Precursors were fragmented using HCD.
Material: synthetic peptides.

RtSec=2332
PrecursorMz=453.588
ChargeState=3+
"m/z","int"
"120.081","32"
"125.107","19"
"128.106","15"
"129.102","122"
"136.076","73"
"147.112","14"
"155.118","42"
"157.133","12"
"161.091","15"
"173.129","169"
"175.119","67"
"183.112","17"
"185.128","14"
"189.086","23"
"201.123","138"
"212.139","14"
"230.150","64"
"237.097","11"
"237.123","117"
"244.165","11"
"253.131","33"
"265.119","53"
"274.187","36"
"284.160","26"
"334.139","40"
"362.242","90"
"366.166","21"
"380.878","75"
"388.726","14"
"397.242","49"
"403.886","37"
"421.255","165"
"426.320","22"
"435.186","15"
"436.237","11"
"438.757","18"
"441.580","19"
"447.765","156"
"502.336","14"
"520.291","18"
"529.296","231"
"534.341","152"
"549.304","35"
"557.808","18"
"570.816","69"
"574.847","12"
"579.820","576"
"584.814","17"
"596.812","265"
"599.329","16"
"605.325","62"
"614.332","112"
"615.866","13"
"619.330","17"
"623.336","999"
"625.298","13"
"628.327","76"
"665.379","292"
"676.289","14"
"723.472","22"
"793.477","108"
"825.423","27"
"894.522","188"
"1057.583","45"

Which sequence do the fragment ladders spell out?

From precursor m/z 453.588 and charge 3+, the neutral mass comes to 1357.742 Da.

y series read C-terminus first; origin at water plus a proton (19.018):
y1 175.119: +156.101 = R
y2 274.187: +99.068 = V
y3 421.255: +147.068 = F
y4 534.341: +113.086 = L/I
y5 665.379: +131.038 = M
y6 793.477: +128.098 = K
y7 894.522: +101.045 = T
y8 1057.583: +163.061 = Y
The last y ion falls 301.17 short of MH+, which corresponds to an unresolved gap

The b ions, taken from the N-terminus, build up from a proton (1.007):
b2 201.123: +200.116 = maybe L/I + S, or T + V; order not shown
b? 825.423: +624.300 = an unresolved gap

Joining the ladders at b 201.123 and y 1057.583: 101.05 = T

That gives [200.116]TYTKMLFVR; these steps do not settle the rest. L = Leu or Ile.

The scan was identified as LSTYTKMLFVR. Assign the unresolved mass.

200.116 Da is LS, whose residues add up to 200.116.
Whole peptide: calculated 1357.743 Da, measured 1357.742.

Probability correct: 99%
Annotation: 120.081 is Imm-F | 136.076 is Imm-Y | 161.091 is internal ST-CO | 173.129 is a2 | 175.119 is y1 | 183.112 is b2-H2O | 189.086 is internal ST | 201.123 is b2 | 212.139 is internal TK-H2O | 230.150 is internal TK | 237.123 is internal TY-CO | 265.119 is internal TY | 274.187 is y2 | 284.160 is b3-H2O | 366.166 is internal TYT | 388.726 is y6-NH3^2 | 397.242 is y6^2 | 421.255 is y3 | 438.757 is y7-H2O^2 | 447.765 is y7^2 | 520.291 is y8-H2O^2 | 529.296 is y8^2 | 534.341 is y4 | 570.816 is y9-H2O^2 | 579.820 is y9^2 | 614.332 is y10-H2O^2 | 623.336 is y10^2 | 665.379 is y5 | 793.477 is y6 | 825.423 is b7 | 894.522 is y7 | 1057.583 is y8